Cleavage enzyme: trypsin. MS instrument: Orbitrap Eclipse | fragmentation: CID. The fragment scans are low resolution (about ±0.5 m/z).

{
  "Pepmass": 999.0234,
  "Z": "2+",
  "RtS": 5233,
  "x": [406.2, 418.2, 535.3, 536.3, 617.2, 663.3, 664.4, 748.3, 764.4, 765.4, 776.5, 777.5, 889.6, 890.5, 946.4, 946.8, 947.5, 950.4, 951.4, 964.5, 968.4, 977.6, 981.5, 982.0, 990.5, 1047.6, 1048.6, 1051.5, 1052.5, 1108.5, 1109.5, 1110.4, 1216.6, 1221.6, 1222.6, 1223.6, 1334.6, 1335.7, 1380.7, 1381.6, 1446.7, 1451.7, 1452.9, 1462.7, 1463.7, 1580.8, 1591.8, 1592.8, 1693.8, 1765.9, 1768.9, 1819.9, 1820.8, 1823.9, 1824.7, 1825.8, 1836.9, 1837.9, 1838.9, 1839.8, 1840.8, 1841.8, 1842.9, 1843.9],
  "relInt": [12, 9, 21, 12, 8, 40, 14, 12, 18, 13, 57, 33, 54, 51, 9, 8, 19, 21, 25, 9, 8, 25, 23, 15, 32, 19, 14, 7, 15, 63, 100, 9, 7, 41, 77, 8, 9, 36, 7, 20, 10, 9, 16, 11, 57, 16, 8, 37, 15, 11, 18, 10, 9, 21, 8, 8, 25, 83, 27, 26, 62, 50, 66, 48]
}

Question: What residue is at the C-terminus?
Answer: R, that is, arginine.

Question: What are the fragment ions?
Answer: y4 418.2, y6 +AQ 617.2, y7 +F 764.4, y8 +W 950.4, y9 +T 1051.5, y10 +G 1108.5, y11 +I 1221.6, y12 +I 1334.6, y13 +Q 1462.7, y14 +E 1591.8, b1 +(+304.21)-T 406.2, b2 +E 535.3, b3 +Q 663.3, b4 +I 776.5, b5 +I 889.6, b6 +G 946.4, b7 +T 1047.6, b9 +WF 1380.7, b10 +A 1451.7, b13 +QGG 1693.8, b8-NH3 1216.6, b3+i 664.4, b4+i 777.5, b7+i 1048.6

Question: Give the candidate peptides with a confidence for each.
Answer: (+304.21)-TEQIIGTWFAQGGER
Conf.: secure, 99%
Competing matches: nothing close

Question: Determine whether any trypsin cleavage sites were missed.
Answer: None were missed.